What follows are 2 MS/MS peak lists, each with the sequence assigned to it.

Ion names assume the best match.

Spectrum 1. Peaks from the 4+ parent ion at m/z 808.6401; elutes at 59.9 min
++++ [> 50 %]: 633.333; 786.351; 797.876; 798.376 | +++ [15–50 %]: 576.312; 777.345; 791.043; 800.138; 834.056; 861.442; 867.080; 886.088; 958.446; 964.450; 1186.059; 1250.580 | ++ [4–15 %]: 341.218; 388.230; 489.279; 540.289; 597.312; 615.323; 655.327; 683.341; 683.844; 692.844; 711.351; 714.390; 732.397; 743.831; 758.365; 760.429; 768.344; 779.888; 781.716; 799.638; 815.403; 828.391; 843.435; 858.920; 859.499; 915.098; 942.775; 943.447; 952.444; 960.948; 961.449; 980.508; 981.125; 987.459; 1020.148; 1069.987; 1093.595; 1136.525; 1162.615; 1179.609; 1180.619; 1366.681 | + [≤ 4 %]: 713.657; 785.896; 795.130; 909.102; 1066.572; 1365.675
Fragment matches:
341.218 → b(3)
388.230 → y(3)
489.279 → y(4)
576.312 → y(5)
615.323 → y(6)-18
633.333 → y(6)
713.657 → y(20)^3
714.390 → y(7)-18
732.397 → y(7)
779.888 → y(14)^2
815.403 → y(15)^2
843.435 → y(8)-18
858.920 → y(16)^2
861.442 → y(8)
952.444 → y(18)-17^2
960.948 → y(18)^2
961.449 → y(18)^2 isotope
964.450 → y(27)^3
980.508 → b(9)
1069.987 → y(20)^2
1093.595 → b(10)
1136.525 → b(21)^2
1162.615 → b(11)-18
1180.619 → b(11)
1186.059 → b(22)^2
1250.580 → b(23)^2
Call: LNIPADQVELSMGM[Oxidation]SADFQHAVEVGSTNVR
ID confidence: 85%
Other possibilities: LNIPADQVELSM[Oxidation]GMSADFQHAVEVGSTNVR (15%)
Positional isomers that this scan does not fully resolve.
Calculated monoisotopic mass: 3230.5336 Da

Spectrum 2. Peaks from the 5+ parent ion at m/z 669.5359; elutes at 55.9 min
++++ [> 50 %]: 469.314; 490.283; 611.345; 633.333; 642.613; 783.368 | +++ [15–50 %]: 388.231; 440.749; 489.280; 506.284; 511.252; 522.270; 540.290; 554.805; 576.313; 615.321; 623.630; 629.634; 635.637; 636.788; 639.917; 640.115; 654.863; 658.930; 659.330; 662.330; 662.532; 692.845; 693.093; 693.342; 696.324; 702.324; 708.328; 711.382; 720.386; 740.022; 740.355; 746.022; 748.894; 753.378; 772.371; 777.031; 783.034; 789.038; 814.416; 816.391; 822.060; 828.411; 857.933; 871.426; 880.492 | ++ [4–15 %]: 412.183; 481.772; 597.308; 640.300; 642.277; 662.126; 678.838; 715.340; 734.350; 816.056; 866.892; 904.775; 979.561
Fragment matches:
388.231 → y(3)
412.183 → internal PADQ
440.749 → b(8)^2
469.314 → b(4)
481.772 → b(9)-17^2
489.280 → y(4)
490.283 → b(9)^2
511.252 → internal PADQV
554.805 → b(10)^2
576.313 → y(5)
611.345 → b(11)^2
615.321 → y(6)-18
633.333 → y(6)
635.637 → y(18)^3
640.300 → internal PADQVE
654.863 → b(12)^2
708.328 → y(20)^3
711.382 → b(13)-18^2
720.386 → b(13)^2
746.022 → y(21)^3
748.894 → b(14)^2
789.038 → y(22)^3
814.416 → b(15)^2
822.060 → y(23)^3
828.411 → b(23)^3
857.933 → b(16)^2
871.426 → b(24)^3
880.492 → b(8)
979.561 → b(9)
Call: KLNIPADQVELSMGMSADFQHAVEVGSTNVR
ID confidence: 99%
Calculated monoisotopic mass: 3342.6337 Da

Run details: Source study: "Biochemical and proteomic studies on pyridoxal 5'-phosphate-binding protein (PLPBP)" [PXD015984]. The sample was obtained from Homo sapiens. Purified PLPBP cross-linked with DSSO (1:50 or 1:100), dimer and monomer forms separated, reduced, alkylated and digested; analysed on Orbitrap Fusion with EThcD or MS2-MS3 acquisition. Peptides were produced with trypsin as the protease. For these measurements the instrument was Orbitrap Fusion ETD and fragmentation was done by CID.